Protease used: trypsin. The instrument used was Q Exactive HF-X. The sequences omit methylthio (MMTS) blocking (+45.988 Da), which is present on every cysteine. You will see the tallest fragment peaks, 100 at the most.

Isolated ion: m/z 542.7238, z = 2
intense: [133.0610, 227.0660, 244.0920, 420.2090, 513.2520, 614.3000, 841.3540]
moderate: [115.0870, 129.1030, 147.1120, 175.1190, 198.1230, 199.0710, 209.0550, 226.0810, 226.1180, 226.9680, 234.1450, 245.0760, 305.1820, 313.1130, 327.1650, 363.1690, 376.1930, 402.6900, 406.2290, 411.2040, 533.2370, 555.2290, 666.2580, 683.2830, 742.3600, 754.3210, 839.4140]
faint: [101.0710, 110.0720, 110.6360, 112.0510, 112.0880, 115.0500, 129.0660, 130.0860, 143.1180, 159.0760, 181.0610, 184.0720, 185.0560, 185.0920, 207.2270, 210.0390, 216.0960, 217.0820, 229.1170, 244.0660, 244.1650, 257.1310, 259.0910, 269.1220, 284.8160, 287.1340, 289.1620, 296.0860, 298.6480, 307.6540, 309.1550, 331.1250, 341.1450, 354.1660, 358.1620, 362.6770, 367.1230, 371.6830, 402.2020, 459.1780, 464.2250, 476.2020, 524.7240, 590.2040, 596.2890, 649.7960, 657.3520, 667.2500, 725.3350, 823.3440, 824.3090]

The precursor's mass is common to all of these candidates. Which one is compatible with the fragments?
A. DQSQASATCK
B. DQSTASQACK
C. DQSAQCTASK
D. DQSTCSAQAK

C, namely DQSAQCTASK. Ion matches (b and y): 7 for A, 5 for B, 10 for C and 5 for D.

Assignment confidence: 99%
Labelled peaks:
| m/z | ion |
|---|---|
| 101.07 | Imm-Q |
| 129.10 | y1-H2O |
| 130.09 | y1-NH3 |
| 147.11 | y1 |
| 216.10 | a2 |
| 226.08 | b2-H2O |
| 227.07 | b2-NH3 |
| 234.15 | y2 |
| 244.09 | b2 |
| 269.12 | QSA-H2O internal |
| 287.13 | QSA internal |
| 305.18 | y3 |
| 313.11 | b3-H2O |
| 331.13 | b3 |
| 406.23 | y4 |
| 476.20 | y9-H2O(2+) |
| 555.23 | y5 |
| 666.26 | y6-NH3 |
| 683.28 | y6 |
| 754.32 | y7 |
| 823.34 | y8-H2O |
| 841.35 | y8 |